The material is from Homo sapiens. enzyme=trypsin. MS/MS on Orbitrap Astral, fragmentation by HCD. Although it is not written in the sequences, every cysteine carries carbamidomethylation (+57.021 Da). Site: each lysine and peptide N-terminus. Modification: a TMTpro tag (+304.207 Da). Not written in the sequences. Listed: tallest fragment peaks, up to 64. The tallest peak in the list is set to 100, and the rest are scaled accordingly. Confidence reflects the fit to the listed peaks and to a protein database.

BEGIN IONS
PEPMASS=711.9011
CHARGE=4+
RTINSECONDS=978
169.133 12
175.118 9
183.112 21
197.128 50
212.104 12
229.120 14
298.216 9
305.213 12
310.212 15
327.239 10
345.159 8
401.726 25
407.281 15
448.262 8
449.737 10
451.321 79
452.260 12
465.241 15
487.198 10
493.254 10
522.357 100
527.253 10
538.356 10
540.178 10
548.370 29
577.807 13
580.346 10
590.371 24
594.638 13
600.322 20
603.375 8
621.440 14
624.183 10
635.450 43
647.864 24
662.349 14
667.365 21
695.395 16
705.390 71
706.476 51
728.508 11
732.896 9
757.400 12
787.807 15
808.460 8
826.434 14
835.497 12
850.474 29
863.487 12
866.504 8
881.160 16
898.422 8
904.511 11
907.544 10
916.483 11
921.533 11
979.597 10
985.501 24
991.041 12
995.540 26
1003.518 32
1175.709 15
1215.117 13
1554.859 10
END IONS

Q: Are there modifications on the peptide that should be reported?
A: No modifications to list.

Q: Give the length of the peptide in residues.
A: Residues: 20.

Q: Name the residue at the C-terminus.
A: The residue is lysine (K).

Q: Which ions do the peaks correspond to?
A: [(451.32, "y(1) +K"), (522.36, "y(2) +A"), (635.45, "y(3) +L"), (706.48, "y(4) +A"), (866.50, "y(5) +C"), (979.60, "y(6) +L"), (1175.71, "y(8) +PV"), (921.53, "y(14)++"), (590.37, "b(2) +WV"), (705.39, "b(3) +D"), (916.48, "b(5) +PN"), (1003.52, "b(6) +S"), (1554.86, "b(11)"), (985.50, "b(6)-H2O"), (169.13, "internal-PV-CO"), (197.13, "internal-PV"), (212.10, "internal-PN"), (310.21, "internal-PVL"), (345.16, "internal-LCA"), (667.37, "internal-PVLLED"), (305.21, "whole tag")]

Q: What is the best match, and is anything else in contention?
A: {"WVDPNSPVLLEDPVLCALAK": "secure"}

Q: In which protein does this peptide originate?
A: Aldo-keto reductase family 1 member C1 (AKR1C1, Q04828), residues 227 to 246 (not unique: other genes encoding it, 3).

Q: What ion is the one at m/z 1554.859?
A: m/z 1554.859 is labelled b(11), which refers to the first 11 residues (WVDPNSPVLLE), charge 1+.